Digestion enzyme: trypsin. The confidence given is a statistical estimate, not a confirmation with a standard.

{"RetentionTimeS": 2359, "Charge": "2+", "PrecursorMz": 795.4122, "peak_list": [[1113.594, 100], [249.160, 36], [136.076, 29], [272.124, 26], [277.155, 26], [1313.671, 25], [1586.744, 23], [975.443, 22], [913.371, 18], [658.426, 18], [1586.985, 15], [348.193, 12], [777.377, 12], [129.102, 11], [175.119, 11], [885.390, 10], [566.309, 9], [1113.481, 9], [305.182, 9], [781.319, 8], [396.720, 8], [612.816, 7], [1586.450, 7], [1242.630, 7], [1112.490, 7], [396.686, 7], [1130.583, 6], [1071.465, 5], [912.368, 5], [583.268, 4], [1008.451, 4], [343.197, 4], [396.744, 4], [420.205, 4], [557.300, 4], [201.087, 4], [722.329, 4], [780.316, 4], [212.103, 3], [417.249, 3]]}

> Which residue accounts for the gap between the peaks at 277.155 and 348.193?
The gap amounts to 71.038; the matching residue is alanine (A) at residue mass 71.037.

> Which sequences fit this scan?
YIAEPNEDKLLER, probability 99%

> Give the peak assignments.
Y immonium	136.076
y1	175.119
AE internal	201.087
PN internal	212.103
a2	249.160
b2	277.155
b3	348.193
y3	417.249
y9^2	557.300
y10-18^2	612.816
y5	658.426
y9	1113.594
y10	1242.630
y11	1313.671